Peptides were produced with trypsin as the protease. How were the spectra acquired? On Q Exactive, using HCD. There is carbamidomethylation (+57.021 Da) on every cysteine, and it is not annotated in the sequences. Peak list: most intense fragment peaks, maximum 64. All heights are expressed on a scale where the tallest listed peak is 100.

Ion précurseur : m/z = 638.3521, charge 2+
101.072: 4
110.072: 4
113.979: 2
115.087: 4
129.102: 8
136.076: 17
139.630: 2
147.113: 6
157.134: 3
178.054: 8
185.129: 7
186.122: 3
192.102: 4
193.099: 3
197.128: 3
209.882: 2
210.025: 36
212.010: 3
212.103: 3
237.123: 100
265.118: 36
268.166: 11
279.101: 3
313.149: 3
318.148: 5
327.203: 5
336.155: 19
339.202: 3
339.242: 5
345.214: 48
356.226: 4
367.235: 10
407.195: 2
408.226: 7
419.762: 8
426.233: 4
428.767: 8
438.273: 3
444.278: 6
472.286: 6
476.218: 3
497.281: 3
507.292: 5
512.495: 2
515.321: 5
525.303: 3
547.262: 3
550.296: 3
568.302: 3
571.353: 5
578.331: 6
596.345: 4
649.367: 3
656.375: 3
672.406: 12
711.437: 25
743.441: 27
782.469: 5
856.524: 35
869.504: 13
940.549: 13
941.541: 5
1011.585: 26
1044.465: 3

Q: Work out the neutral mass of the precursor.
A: 1274.690 Da [(m/z − 1.00728) × 2].

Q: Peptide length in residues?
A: Peptide length = 13 residues.

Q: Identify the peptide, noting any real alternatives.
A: TYAASAPVAVPTK
Estimated confidence: 99%
Alternative assignments: none close

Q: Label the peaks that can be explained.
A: 129.102 (y1-H2O) | 136.076 (imm Y) | 147.113 (y1) | 197.128 (internal PV) | 237.123 (a2) | 265.118 (b2) | 268.166 (internal APV) | 318.148 (b3-H2O) | 327.203 (y3-H2O) | 336.155 (b3) | 339.202 (internal APVA) | 345.214 (y3) | 356.226 (y7(2+)) | 367.235 (internal PVAV) | 407.195 (b4) | 444.278 (y4) | 476.218 (b5-H2O) | 497.281 (y11-H2O(2+)) | 515.321 (y5) | 711.437 (y7) | 782.469 (y8) | 869.504 (y9) | 940.549 (y10) | 1011.585 (y11)

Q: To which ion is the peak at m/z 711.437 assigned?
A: The peak at m/z 711.437 is the ion y7, which here means the last 7 residues (PVAVPTK), charge 1+.